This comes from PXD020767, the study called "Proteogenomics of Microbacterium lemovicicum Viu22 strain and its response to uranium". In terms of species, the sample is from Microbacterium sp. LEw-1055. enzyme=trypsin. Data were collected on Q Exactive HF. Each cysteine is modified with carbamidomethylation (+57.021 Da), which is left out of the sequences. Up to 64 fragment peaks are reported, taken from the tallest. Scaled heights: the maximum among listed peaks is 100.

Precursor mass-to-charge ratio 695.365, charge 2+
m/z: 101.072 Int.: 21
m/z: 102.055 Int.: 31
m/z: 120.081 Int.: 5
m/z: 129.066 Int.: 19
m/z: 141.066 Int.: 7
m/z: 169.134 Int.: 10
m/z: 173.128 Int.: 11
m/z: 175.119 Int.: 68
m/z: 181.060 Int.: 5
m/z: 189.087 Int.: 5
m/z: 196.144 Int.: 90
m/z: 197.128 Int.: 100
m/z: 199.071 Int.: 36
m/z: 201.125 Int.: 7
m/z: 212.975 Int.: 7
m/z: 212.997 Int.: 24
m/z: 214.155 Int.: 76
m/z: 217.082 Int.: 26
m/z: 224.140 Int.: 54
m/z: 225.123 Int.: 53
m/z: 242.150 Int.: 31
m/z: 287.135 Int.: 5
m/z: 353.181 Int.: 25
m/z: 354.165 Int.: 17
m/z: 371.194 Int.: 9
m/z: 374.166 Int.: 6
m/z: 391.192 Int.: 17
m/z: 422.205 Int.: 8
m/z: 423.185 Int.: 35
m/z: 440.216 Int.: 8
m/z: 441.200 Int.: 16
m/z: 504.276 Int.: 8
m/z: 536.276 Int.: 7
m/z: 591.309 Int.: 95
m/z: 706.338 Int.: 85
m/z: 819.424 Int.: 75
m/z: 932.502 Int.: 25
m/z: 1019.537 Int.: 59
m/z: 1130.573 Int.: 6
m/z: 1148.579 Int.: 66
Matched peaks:
175.119	y1
391.192	y3
504.276	y4
591.309	y5
706.338	y6
819.424	y7
932.502	y8
1019.537	y9
1148.579	y10
242.150	b2
371.194	b3
287.135	y2-NH3
374.166	y3-NH3
1130.573	y10-H2O
224.140	b2-H2O
225.123	b2-NH3
353.181	b3-H2O
354.165	b3-NH3
440.216	b4-H2O
441.200	b4-NH3
101.072	a1
214.155	a2
173.128	int SL-CO
189.087	int ES-CO
199.071	int ES-H2O
201.125	int SL
217.082	int ES
102.055	immonium E
Top candidate: QLESLLDSLSER, 0.99
Bond coverage: 9 of 11 | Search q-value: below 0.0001